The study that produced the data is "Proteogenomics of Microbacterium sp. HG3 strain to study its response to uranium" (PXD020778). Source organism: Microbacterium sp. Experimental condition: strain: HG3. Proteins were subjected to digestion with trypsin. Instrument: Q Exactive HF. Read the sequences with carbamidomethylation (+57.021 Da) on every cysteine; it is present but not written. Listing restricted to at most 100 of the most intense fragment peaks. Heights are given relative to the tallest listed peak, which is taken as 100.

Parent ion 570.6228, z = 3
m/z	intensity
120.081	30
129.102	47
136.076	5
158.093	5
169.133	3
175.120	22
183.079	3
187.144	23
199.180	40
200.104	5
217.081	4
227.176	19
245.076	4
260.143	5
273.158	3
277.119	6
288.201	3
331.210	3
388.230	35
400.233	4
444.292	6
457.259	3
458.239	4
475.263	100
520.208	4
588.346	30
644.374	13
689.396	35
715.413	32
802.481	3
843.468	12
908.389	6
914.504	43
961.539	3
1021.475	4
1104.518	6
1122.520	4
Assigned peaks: y(1)+ 175.120, y(3)+ 331.210, y(4)+ 388.230, y(5)+ 475.263, y(6)+ 588.346, y(7)+ 689.396, y(8)+ 802.481, b(2)+ 260.143, b(7)+ 908.389, b(8)+ 1021.475, b(9)+ 1122.520, y(1)-NH3+ 158.093, y(5)-H2O+ 457.259, y(5)-NH3+ 458.239, y(9)-NH3+ 914.504, b(9)-H2O+ 1104.518, int(DE-CO) 217.081, int(DE) 245.076, int(FE) 277.119, int(FEQD) 520.208, imm(F) 120.081
Best candidate: MKFEQDELTISGGVR
Probability: 0.98
Mods: none
Elemental formula: C73H120N20O25S
Precursor error: +0.7 ppm
Matched intensity: 62%
Backbone bonds with an ion: 8 of 14
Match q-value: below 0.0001
Observed mass: 1708.847 Da
Residues whose order the peaks leave open: M1-K2, F3-E7, G13-V14
Likely interfering peptide: LIAQAAEGVLR/2 at m/z 570.84, with b(2)+ 227.176, y(4)+ 444.292, y(6)+ 644.374, y(7)+ 715.413, y(8)+ 843.468